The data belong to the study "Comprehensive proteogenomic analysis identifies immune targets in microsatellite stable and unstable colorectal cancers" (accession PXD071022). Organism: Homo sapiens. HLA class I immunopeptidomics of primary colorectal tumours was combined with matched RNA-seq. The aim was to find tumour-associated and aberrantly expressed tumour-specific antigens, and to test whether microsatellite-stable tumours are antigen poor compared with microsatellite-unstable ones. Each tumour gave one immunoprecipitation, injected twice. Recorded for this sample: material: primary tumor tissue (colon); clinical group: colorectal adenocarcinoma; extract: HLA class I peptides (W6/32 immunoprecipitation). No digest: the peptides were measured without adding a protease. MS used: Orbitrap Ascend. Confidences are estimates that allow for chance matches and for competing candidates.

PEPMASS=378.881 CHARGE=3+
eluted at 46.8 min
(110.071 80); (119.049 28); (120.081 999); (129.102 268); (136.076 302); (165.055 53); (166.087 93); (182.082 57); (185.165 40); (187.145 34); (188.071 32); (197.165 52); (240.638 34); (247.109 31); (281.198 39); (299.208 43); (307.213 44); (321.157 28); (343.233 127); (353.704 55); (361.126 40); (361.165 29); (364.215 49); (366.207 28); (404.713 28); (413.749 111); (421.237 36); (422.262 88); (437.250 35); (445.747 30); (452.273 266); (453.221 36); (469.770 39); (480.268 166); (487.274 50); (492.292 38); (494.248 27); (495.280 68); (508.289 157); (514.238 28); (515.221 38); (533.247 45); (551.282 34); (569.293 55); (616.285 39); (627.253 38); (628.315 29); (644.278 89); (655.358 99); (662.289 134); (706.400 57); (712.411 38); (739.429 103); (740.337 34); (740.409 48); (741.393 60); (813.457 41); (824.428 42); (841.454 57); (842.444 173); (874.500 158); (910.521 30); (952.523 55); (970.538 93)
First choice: KTILERNNF
Certainty: fairly confident, 90%
PTMs: none
Bonds covered: 2 of 8
Organism: Homo sapiens
Order not fixed by the main ion series: K1-I3, L4-N8
Fragment annotation: y1 = 166.087, b3 = 343.233, y4-NH3 = 533.247, y5-NH3 = 662.289, b8-NH3 = 952.523, internal ERNN = 514.238, imm F = 120.081